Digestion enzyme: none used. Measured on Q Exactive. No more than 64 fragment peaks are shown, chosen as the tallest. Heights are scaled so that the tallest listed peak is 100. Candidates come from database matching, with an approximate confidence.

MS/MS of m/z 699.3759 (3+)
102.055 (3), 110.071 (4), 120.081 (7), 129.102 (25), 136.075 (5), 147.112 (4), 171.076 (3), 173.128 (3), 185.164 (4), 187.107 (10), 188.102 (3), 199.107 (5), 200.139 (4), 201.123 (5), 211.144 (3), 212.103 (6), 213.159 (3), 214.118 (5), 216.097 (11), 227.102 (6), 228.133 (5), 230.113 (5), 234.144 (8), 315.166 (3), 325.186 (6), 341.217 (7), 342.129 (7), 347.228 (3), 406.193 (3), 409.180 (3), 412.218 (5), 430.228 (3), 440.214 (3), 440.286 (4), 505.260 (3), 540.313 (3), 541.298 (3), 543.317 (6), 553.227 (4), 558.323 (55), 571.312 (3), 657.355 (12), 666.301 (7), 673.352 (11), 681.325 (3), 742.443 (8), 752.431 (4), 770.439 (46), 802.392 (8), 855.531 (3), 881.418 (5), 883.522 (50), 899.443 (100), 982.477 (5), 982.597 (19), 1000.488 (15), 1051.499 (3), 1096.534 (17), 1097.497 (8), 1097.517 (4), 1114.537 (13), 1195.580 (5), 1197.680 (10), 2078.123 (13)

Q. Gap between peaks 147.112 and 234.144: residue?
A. They sit 87.032 apart, and that matches serine (S) (residue mass 87.032).

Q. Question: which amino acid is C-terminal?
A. Lysine, i.e. K.

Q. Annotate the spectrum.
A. 102.06: Imm-E; 129.10: y1-H2O; 147.11: y1; 173.13: internal LS-CO; 185.16: internal LV-CO; 188.10: internal NT-CO; 199.11: internal TP; 200.14: b2; 201.12: internal LS; 212.10: internal PN; 213.16: internal LV; 214.12: internal VN; 216.10: internal NT; 227.10: internal PE; 228.13: internal NL; 234.14: y2; 315.17: internal VNT; 325.19: internal PNL; 341.22: internal IGGI; 342.13: internal PED; 347.23: y3; 412.22: b4-H2O; 430.23: b4; 440.21: internal DPNL; 440.29: internal ILVN; 540.31: y5-H2O; 541.30: y5-NH3; 543.32: b5; 553.23: internal PEDPN; 558.32: y5; 657.36: b7; 673.35: y6; 742.44: a8; 752.43: b8-H2O; 770.44: b8; 802.39: y7; 855.53: a9; 883.52: b9; 899.44: y8; 982.48: y9-H2O; 982.60: b10; 1000.49: y9; 1096.53: y10-H2O; 1097.52: y10-NH3; 1114.54: y10; 1197.68: b12

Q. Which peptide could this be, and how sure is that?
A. KATEIGGILVNTPEDPNLSK
ID confidence: strong, 90%

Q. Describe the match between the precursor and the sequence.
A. Theory gives m/z 699.3793; the error is then -4.9 ppm.